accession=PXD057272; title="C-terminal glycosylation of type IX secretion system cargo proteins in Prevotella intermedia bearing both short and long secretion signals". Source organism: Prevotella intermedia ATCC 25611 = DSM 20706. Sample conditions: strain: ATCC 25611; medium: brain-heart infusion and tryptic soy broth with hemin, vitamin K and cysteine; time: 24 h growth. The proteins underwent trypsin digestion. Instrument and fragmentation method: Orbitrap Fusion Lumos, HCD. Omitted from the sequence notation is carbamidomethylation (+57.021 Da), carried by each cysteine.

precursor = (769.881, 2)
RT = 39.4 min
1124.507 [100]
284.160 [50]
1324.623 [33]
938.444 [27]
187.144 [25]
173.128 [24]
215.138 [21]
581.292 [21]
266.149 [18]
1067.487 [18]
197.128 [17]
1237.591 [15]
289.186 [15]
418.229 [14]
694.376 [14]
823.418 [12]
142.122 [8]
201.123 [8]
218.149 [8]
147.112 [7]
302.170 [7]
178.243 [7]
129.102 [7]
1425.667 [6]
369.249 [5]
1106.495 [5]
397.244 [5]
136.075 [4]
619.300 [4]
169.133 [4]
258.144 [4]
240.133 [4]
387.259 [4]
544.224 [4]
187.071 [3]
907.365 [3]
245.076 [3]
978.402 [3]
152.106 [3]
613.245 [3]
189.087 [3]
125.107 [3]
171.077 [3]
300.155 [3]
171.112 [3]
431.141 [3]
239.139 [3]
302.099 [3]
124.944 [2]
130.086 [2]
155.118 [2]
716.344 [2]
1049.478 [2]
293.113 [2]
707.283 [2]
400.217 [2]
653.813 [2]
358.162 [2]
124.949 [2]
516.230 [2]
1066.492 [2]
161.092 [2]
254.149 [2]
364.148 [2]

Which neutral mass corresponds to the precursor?
It comes to 1537.747 Da, via (m/z − 1.00728) × 2.

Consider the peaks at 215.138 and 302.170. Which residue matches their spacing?
Subtraction gives 87.032, which matches the residue mass of serine (S) (87.032).

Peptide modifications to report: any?
No modification to report.

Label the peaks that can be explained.
129.102 y1-H2O, 130.086 y1-NH3, 136.075 imm. Y, 147.112 y1, 161.092 int TS-CO, 171.077 int TS-H2O, 171.112 int LG, 187.071 int GE, 187.144 a2, 189.087 int TS, 197.128 b2-H2O, 201.123 y2-NH3, 215.138 b2, 218.149 y2, 240.133 int SLG-H2O, 245.076 int ED, 258.144 int SLG, 284.160 b3-H2O, 289.186 y3, 293.113 int YE, 300.155 int LGE, 302.099 int GED, 302.170 b3, 358.162 int DEL, 364.148 int YEA, 397.244 b4-H2O, 400.217 y4-H2O, 418.229 y4, 431.141 int GEDE, 581.292 y5, 619.300 y11²⁺, 653.813 y12-H2O²⁺, 694.376 y6, 716.344 b7, 823.418 y7, 938.444 y8, 1049.478 y9-H2O, 1067.487 y9, 1106.495 y10-H2O, 1124.507 y10, 1237.591 y11, 1324.623 y12, 1425.667 y13

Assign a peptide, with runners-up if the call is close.
LTSLGEDELYEAAK (prob. 0.99)

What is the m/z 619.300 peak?
The m/z 619.300 peak is y11²⁺, meaning the last 11 residues (LGEDELYEAAK), charge 2+.

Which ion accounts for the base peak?
That peak, m/z 1124.507, is y10: the last 10 residues (GEDELYEAAK), charge 1+.